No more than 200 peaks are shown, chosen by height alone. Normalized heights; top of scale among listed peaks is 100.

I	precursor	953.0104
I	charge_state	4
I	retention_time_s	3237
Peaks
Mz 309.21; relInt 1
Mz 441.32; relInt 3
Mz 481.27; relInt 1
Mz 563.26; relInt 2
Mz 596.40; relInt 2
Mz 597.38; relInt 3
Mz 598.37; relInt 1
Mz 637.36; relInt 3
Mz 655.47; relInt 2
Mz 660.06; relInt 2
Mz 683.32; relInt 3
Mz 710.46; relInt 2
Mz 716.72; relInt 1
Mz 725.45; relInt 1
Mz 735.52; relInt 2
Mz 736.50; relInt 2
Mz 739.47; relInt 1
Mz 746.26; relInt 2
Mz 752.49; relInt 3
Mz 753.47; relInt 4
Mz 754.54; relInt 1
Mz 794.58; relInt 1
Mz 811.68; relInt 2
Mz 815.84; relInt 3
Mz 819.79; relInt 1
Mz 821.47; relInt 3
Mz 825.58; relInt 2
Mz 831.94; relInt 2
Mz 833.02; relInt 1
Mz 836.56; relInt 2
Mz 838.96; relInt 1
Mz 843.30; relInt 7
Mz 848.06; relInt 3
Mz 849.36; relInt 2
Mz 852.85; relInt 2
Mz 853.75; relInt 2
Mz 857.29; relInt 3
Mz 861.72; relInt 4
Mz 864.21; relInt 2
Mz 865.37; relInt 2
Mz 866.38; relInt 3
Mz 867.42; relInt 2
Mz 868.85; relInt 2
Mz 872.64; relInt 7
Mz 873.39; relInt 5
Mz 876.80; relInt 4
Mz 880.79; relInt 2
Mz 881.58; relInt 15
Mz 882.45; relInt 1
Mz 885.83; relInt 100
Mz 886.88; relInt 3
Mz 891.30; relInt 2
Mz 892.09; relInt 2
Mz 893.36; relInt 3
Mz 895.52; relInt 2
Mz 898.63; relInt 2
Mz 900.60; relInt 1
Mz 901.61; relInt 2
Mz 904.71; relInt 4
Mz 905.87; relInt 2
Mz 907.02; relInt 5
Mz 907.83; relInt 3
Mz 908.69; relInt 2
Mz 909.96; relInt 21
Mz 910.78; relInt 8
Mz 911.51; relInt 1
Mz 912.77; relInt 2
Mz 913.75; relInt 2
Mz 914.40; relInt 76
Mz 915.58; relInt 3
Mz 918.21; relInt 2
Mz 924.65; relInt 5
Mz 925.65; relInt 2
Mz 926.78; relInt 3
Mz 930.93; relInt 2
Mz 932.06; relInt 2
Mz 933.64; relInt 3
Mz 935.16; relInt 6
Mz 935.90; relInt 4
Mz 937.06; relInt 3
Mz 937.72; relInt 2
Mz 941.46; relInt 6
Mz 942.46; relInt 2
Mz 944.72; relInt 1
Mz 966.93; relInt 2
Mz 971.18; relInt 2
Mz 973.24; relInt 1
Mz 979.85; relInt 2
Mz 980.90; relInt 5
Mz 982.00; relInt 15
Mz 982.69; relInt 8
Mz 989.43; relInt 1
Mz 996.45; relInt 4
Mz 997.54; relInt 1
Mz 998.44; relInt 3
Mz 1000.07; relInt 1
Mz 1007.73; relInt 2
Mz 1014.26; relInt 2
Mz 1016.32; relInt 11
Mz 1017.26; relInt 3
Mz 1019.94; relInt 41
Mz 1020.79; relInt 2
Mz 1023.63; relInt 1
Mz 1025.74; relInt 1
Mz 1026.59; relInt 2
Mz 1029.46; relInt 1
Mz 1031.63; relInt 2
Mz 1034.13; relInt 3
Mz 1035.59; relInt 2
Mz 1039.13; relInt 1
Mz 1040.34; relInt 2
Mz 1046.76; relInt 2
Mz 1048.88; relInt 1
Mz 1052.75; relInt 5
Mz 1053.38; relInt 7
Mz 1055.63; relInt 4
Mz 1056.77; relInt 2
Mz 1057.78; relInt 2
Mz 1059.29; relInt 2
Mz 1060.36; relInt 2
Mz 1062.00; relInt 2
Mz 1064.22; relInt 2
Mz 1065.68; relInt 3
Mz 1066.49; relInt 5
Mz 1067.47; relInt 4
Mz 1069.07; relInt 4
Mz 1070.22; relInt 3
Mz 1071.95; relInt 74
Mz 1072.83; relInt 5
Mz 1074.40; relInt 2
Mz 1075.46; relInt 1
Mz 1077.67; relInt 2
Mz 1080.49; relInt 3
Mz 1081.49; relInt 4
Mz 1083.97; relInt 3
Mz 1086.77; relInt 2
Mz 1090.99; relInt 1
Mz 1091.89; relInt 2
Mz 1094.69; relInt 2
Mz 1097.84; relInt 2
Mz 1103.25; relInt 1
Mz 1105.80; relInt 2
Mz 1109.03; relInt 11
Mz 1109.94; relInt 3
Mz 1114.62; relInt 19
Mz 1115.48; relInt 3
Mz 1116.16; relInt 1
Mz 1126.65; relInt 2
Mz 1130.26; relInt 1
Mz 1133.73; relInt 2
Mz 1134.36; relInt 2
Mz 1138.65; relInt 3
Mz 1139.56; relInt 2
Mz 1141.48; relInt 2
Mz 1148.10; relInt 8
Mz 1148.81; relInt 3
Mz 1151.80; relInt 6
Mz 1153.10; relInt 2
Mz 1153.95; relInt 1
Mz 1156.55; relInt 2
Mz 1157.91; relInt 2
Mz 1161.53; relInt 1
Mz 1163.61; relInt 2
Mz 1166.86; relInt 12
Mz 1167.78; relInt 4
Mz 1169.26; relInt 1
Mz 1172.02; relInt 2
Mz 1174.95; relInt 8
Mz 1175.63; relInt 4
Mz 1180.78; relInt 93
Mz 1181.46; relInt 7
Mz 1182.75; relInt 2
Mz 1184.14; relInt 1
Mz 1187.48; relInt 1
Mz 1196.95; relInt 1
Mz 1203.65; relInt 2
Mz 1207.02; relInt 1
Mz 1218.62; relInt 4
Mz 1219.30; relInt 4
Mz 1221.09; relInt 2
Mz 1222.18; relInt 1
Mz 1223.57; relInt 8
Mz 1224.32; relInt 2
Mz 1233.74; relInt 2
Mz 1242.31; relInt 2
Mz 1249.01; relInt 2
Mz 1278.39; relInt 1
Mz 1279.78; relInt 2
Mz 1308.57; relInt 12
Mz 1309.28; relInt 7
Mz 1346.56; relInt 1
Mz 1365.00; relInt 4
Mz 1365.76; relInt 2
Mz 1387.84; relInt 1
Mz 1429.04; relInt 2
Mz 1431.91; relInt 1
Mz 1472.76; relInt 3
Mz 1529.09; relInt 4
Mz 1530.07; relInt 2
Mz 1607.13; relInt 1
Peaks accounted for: 752.49: y6, 1055.63: y9, 1016.32: y18²⁺, 1109.03: y20²⁺, 1166.86: y21²⁺, 1279.78: y23²⁺, 1308.57: y24²⁺, 982.00: y27³⁺, 1019.94: y28³⁺, 1071.95: y30³⁺, 1114.62: y31³⁺, 1148.10: y32³⁺, 1180.78: y33³⁺, 597.38: b6, 753.47: b8, 866.38: b9, 1081.49: b11, 598.37: b6 M+1, 754.54: b8 M+1, 1056.77: y9 M+1
Top candidate: GVNPTQGVISQLGLIDSVAFKPSIANFTSDYQSVKK (prob. 0.99)
Modified residues: none | Formula: C171H274N44O54 | Mass error: +2.0 ppm | Share of listed intensity explained: 33% | Backbone bonds with an ion: 14 of 35 | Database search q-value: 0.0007 | Protein match: Putative P216 surface protein (MHJ_0493, Q4A9J2) | Residues: 36-71 | Protein's organism: Mesomycoplasma hyopneumoniae | Precursor neutral mass: 3808.012 Da | Residues the ladder does not order: G1-N3, G7-V8, S10-Q11, S17-V18, A19-F27, T28-D30, Y31-K36

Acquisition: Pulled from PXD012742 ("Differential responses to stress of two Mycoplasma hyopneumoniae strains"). Species listed for the study: Mesomycoplasma hyopneumoniae J and Mesomycoplasma hyopneumoniae 7448. Conditions of this sample: strain: 7448; treatment: control (no stress). Proteins were proteolysed with trypsin. The mass spectrometer used was LTQ Orbitrap Elite, with CID as the fragmentation method. Low-resolution MS/MS; allow 0.5 m/z on fragment masses.